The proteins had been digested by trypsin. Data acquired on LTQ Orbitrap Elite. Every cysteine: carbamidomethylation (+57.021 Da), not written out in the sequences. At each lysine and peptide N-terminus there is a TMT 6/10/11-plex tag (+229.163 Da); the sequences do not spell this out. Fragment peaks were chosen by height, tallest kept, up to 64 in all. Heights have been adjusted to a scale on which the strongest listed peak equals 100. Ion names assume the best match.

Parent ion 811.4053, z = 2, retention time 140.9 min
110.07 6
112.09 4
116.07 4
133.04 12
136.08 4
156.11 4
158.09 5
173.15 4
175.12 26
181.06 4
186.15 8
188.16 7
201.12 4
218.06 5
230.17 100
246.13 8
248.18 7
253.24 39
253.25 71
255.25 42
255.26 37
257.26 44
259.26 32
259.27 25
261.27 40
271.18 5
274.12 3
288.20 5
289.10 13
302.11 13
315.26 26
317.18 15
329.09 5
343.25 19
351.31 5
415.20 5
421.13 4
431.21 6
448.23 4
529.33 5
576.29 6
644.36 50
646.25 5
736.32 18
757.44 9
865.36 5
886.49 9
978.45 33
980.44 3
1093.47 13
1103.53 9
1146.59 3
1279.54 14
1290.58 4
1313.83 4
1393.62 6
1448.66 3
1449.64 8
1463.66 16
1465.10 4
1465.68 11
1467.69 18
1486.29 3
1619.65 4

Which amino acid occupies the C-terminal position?
R, that is, arginine.

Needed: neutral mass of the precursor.
Take the m/z, subtract 1.00728, multiply what remains by 2, and you get 1620.796 Da.

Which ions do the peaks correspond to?
y1 175.12, y2 288.20, y3 448.23, y5 576.29, y6 736.32, y7 865.36, y8 978.45, y9 1093.47, b1 343.25, b2 529.33, b3 644.36, b4 757.44, b5 886.49, b7 1103.53, y1-NH3 158.09, y2-NH3 271.18, y3-NH3 431.21, a1 315.26, int(CGA) 289.10, int(WDI) 415.20, Imm-R-NH3 112.09, Imm-C(cam) 133.04, tag ion 230.17

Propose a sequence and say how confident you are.
LWDIECGACLR (prob. 99%)

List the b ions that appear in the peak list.
b1, b2, b3, b4, b5 and b7.

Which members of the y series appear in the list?
y1, y2, y3, y5, y6, y7, y8 and y9.

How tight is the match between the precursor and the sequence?
m/z (calc) = 811.4050; error = +0.3 ppm.

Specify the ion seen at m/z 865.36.
That peak, m/z 865.36, is y7: the last 7 residues (ECGACLR), charge 1+.